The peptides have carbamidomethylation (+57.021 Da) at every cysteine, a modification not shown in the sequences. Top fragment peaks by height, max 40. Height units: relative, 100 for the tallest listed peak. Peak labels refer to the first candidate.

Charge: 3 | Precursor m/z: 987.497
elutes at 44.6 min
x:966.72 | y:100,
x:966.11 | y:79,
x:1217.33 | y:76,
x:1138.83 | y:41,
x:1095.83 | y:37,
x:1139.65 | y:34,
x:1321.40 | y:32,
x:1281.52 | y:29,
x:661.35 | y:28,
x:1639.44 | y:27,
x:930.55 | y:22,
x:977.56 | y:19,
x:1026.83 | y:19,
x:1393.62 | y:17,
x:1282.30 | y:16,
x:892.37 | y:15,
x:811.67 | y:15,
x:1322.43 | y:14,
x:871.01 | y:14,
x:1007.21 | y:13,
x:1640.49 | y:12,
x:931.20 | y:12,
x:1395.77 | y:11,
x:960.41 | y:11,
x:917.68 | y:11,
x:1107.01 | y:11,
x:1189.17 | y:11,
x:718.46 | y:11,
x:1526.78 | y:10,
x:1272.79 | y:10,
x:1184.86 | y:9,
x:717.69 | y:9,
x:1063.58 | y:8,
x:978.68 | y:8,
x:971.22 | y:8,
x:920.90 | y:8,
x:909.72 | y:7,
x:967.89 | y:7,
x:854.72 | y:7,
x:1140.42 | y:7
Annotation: 1321.40 = y10, 661.35 = y10²⁺, 717.69 = y11²⁺ +L, 920.90 = y14²⁺ +NYE, 977.56 = y15²⁺ +I, 1026.83 = y16²⁺ +V, 1095.83 = y17²⁺ +H, 1138.83 = y18²⁺ +S, 1217.33 = y20²⁺ +GV, 1281.52 = y21²⁺ +E, 892.37 = y22³⁺ +I, 1395.77 = y23²⁺ +D, 1007.21 = b10, 1639.44 = b15, 1393.62 = b24²⁺, 1322.43 = y10 M+1, 1640.49 = b15 M+1
Proposed peptides: {"GIDIEGVSHVINYELPKDM[+15.9949]EFFVHR": 0.99}
Mods: oxidation on M19; Molecular formula: C134H202N34O40S; Explained intensity: 49%; Bonds covered: 12 of 24; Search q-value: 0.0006; Protein: DEAD-box ATP-dependent RNA helicase CshB (cshB, A0A2T5ILC8); Residues: 305-329; Residues the ladder does not order: G1-I2, G6-V7, N12-E14, P16-H24

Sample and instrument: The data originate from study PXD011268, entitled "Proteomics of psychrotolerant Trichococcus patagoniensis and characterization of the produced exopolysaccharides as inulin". The sample material stems from Trichococcus patagoniensis. Recorded for this sample: strain: DSM 18806T; material: cells; treatment: growth at 0 °C; extract: French press lysate, in-gel tryptic digest; fraction: gel slice c. The sample was digested using trypsin. Precursors were fragmented using CID; instrument: LTQ Orbitrap. Low-resolution MS/MS; allow 0.5 m/z on fragment masses.